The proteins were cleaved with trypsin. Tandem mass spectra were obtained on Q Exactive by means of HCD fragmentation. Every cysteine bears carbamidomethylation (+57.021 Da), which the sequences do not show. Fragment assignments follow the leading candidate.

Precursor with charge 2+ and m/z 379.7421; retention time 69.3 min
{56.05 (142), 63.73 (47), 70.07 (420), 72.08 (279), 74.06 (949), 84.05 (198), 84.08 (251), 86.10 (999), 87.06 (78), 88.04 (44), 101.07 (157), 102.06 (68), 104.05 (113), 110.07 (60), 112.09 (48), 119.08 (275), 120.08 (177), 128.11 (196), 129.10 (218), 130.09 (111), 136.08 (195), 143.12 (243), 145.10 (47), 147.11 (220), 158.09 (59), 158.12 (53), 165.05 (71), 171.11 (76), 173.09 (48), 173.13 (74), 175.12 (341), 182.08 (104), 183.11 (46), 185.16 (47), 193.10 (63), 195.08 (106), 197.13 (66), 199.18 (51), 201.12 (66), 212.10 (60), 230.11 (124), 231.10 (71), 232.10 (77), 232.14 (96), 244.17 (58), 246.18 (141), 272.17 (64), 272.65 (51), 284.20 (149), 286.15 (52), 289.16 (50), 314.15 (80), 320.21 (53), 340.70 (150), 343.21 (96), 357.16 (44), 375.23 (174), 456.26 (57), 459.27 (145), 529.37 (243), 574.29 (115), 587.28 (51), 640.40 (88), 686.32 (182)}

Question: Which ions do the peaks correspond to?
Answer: 147.11 (y_1 +K), 246.18 (y_2 +V), 529.37 (y_5 +GLL), 230.11 (b_2 +TQ), 129.10 (y_1-H2O), 130.09 (y_1-NH3), 640.40 (y_6-NH3), 212.10 (b_2-H2O), 74.06 (a_1), 284.20 (int(GLL)), 72.08 (imm V), 84.05 (imm Q-NH3), 84.08 (imm K-NH3), 86.10 (imm L/I), 101.07 (imm Q)

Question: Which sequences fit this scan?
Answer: TQGLLVK
ID confidence: 85%